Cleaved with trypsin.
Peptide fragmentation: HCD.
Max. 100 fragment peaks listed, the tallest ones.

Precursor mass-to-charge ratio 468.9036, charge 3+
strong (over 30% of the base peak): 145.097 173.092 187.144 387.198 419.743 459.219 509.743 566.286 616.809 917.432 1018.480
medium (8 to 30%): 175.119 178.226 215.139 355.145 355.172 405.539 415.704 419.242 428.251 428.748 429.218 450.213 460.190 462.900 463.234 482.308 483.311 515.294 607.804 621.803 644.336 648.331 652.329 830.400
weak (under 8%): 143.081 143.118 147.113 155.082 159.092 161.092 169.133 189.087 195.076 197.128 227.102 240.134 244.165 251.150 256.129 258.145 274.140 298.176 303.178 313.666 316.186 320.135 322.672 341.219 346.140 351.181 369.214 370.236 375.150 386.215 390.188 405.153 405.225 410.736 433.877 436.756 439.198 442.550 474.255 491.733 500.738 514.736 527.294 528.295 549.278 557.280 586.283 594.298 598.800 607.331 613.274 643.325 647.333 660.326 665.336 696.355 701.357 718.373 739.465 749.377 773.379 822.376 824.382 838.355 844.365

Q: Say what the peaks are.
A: 175.119: y1+; 387.198: y3+; 515.294: y4+; 644.336: y5+; 322.672: y5++; 773.379: y6+; 830.400: y7+; 415.704: y7++; 917.432: y8+; 459.219: y8++; 1018.480: y9+; 509.743: y9++; 566.286: y10++; 616.809: y11++; 652.329: y12++; 173.092: b2+; 274.140: b3+; 313.666: y5-H2O++; 450.213: y8-H2O++; 500.738: y9-H2O++; 557.280: y10-H2O++; 607.804: y11-H2O++; 643.325: y12-H2O++; 155.082: b2-H2O+; 256.129: b3-H2O+; 369.214: b4-H2O+; 549.278: b11-H2O++; 145.097: a2+; 462.900: prec-H2O+++; 161.092: internal TS-CO; 187.144: internal TL-CO; 189.087: internal TS; 197.128: internal TL-H2O; 215.139: internal TL; 240.134: internal EK-H2O; 258.145: internal EK; 298.176: internal TLT-H2O; 316.186: internal TLT; 375.150: internal TSGE; 463.234: prec-H2O+++ M+1

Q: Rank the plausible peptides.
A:
  TATLTSGEEKPDR - 99%